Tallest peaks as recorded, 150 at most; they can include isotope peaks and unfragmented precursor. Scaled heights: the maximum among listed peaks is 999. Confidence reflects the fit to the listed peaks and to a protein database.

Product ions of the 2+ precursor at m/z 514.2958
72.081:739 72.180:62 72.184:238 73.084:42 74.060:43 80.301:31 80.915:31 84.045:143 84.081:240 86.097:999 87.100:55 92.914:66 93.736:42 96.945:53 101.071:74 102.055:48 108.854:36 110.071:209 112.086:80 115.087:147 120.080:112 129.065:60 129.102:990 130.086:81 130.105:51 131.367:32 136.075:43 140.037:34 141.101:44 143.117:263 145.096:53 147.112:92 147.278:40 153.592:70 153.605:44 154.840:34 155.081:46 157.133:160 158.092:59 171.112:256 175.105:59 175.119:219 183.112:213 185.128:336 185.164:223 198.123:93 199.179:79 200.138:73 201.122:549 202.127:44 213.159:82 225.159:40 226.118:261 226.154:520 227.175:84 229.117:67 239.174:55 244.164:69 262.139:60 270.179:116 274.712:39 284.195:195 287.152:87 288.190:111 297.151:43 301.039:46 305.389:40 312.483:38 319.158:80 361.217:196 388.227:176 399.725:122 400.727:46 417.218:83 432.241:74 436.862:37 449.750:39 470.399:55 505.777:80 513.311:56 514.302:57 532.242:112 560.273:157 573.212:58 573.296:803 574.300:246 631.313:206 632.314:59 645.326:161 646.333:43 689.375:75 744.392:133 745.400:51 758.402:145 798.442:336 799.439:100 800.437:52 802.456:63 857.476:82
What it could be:
#1 IAVLAGDGVGR [99%]
Modifications: none | Elemental formula: C44H78N14O14 | Error: -5.0 ppm | Protein: 3-isopropylmalate dehydrogenase (leuB, A0A0K2G8M7) | Residues the ladder does not order: I1-A2, G6-D7, G8-G10
Ion assignments: imm(V) 72.08 | imm(V) M+1 73.08 | imm(L/I) 86.10 | imm(L/I) M+1 87.10 | imm(R-NH3) 112.09 | a2+ 157.13 | y1-NH3+ 158.09 | y1+ 175.12 | b2+ 185.13 | b3+ 284.20 | y4+ 388.23 | p-NH3++ 505.78 | y6+ 560.27 | y7+ 631.31 | y7+ M+1 632.31 | y8+ 744.39 | y8+ M+1 745.40

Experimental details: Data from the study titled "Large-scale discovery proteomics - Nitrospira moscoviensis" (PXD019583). The sample was prepared from Nitrospira moscoviensis. Conditions of this sample: run type: fraction series; strain: M-1; genome: NZ_CP011801.1; material: cells; medium: NOB mineral salts medium with nitrite; setting: membrane bioreactor, steady state; extract: soluble protein fraction, high pH reversed-phase fractionated; fraction: high pH fraction 4. Digest: trypsin. MS used: Q Exactive.